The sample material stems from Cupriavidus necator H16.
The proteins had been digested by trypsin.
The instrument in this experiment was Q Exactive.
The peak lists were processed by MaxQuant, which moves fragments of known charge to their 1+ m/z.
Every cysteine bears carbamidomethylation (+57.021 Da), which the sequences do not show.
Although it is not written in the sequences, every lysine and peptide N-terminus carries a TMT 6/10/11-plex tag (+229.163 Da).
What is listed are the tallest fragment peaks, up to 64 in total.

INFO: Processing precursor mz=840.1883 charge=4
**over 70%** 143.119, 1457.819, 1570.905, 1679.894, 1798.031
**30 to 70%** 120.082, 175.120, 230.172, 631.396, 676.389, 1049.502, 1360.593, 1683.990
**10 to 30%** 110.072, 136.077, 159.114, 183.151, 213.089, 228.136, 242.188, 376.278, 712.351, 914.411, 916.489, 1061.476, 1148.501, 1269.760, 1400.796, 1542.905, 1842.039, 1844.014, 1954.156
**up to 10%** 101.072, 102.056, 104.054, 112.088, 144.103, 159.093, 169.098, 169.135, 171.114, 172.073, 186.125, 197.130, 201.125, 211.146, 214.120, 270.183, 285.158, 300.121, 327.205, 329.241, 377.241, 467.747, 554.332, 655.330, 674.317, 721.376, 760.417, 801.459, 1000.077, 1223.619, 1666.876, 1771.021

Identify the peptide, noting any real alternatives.
FALDQRPLVMGILNVTPDSFSDGGQHASR
Confidence: 0.99
Alternative assignments: none

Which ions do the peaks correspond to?
Q immonium at 101.07; M immonium at 104.05; H immonium at 110.07; R-NH3 immonium at 112.09; F immonium at 120.08; internal-GI-CO at 143.12; internal-GI at 171.11; y1 at 175.12; internal-PL-CO at 183.15; internal-NV-CO at 186.13; internal-VT at 201.13; internal-PL at 211.15; internal-PD at 213.09; internal-NV at 214.12; internal-LN at 228.14; intact tag at 230.17; internal-PDS at 300.12; internal-LNV at 327.21; b1 at 377.24; y6 at 655.33; b4 at 676.39; y7 at 712.35; y9 at 914.41; y10 at 1061.48; b9 at 1269.76; y13 at 1360.59; b10 at 1400.80; b11 at 1457.82; a12 at 1542.91; b12 at 1570.91; b13 at 1683.99; b14 at 1798.03